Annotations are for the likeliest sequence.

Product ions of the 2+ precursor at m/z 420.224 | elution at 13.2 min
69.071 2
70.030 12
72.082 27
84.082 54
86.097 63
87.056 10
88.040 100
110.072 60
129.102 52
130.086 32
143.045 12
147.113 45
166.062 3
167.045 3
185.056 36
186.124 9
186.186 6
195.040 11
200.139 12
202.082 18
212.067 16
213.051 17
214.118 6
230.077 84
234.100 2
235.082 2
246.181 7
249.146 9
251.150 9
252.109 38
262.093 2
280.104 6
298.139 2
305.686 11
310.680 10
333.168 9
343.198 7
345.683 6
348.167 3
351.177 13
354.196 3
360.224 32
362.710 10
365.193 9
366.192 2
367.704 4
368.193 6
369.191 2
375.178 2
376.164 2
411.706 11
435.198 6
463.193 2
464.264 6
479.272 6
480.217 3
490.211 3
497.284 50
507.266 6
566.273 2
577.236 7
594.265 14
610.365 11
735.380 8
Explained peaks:
y1: 147.113
y2: 246.181
y3: 360.224
y4: 497.284
y4++: 249.146
y5: 610.365
y5++: 305.686
y6++: 362.710
b2: 230.077
b4: 480.217
b5: 594.265
y1-H2O: 129.102
y1-NH3: 130.086
y3-NH3: 343.198
y4-H2O: 479.272
y6-NH3++: 354.196
b2-H2O: 212.067
b2-NH3: 213.051
b4-NH3: 463.193
b5-NH3: 577.236
a1: 88.040
a2: 202.082
a5: 566.273
prec-NH3++: 411.706
internal NV-CO: 186.124
internal NV: 214.118
internal IH: 251.150
internal HN: 252.109
internal HNV: 351.177
internal NIH: 365.193
internal IHNV: 464.264
immonium V: 72.082
immonium K-NH3: 84.082
immonium L/I: 86.097
immonium N: 87.056
immonium H: 110.072
Possible peptides: {"DNIHNVK": 0.99}
Calculated mass: 838.4297 Da | Backbone bonds with an ion: 6 of 6 | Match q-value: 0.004 | Termini: one end was not made by the enzyme | Order not fixed by the main ion series: none

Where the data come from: The protease here was trypsin. Instrument used: Q Exactive.